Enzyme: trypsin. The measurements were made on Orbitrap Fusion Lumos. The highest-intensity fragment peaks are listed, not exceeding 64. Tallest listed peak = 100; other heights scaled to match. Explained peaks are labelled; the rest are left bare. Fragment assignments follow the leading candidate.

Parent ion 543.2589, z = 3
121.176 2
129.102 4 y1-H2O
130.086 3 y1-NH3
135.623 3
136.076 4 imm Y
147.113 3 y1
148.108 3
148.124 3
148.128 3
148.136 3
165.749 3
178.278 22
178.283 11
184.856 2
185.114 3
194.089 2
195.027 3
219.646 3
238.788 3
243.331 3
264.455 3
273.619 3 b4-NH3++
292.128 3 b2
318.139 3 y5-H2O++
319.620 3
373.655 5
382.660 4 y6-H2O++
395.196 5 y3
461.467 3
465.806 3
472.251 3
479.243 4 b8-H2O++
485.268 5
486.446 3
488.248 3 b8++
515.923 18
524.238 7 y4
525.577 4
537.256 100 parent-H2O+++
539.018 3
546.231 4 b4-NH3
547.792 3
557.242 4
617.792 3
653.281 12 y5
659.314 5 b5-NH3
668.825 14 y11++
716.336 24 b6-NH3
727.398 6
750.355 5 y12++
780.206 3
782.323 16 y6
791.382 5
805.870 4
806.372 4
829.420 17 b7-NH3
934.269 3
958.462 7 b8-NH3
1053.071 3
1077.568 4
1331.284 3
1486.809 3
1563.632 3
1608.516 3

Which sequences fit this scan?
QYDRLGLEEETM[Oxidation]K
Est. probability: 99%

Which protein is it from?
HPr kinase/phosphorylase (hprK, O34483), residues 240 to 252.